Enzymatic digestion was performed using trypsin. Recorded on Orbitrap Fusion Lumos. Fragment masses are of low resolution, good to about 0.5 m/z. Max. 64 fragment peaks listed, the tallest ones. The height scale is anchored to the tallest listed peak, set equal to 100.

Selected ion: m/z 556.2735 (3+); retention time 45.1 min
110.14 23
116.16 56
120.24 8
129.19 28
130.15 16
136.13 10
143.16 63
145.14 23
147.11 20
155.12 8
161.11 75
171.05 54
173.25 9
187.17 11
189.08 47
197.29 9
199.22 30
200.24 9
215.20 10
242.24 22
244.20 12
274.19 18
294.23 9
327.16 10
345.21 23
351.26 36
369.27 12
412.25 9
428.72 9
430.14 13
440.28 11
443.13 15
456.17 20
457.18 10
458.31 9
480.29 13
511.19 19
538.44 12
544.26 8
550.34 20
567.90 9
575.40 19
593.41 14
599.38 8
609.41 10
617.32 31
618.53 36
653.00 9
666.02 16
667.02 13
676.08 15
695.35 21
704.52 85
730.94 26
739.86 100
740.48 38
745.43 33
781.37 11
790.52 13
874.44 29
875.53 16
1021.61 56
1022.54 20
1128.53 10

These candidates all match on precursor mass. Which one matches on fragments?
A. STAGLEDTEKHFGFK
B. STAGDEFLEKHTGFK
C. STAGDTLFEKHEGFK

Option: C; peptide: STAGDTLFEKHEGFK.

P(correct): 99%
Peak identities: 739.86 -> y13^2, 704.52 -> y12^2, 161.11 -> a2, 1021.61 -> y8, 171.05 -> b2-H2O, 189.08 -> b2, 351.26 -> y3, 618.53 -> y10^2, 745.43 -> y6, 617.32 -> y5, 874.44 -> y7, 110.14 -> imm. H, 1022.54 -> y8 M+1, 550.34 -> p-H2O^3, 147.11 -> y1, 511.19 -> y8^2, 875.53 -> y7 M+1, 676.08 -> y11^2, 790.52 -> y14^2, 480.29 -> y4, 567.90 -> y9^2, 294.23 -> y2, 120.24 -> imm. F